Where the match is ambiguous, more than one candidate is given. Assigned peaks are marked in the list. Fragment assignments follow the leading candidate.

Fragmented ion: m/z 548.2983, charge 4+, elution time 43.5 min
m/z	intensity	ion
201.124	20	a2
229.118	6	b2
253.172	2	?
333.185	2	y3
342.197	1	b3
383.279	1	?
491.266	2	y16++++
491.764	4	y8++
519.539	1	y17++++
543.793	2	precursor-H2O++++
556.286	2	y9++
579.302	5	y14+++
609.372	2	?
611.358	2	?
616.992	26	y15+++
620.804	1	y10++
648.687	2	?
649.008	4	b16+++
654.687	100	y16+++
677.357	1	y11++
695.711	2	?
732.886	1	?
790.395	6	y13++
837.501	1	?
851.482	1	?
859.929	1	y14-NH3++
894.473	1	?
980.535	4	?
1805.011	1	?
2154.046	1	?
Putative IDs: {"DILLRPELEELRNEHSAR": "99%"}
Molecular formula: C93H156N30O31
Bond coverage: 11 of 17
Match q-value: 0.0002
From protein: NADH-cytochrome b5 reductase 3 (Cyb5r3, Q9DCN2)
Protein positions: 215-232
Species: Mus musculus
Observed mass: 2189.164 Da

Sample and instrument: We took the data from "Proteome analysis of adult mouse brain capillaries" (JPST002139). Sample from Mus musculus. The sample: time: adult. The protease here was trypsin. Acquired on TripleTOF 5600.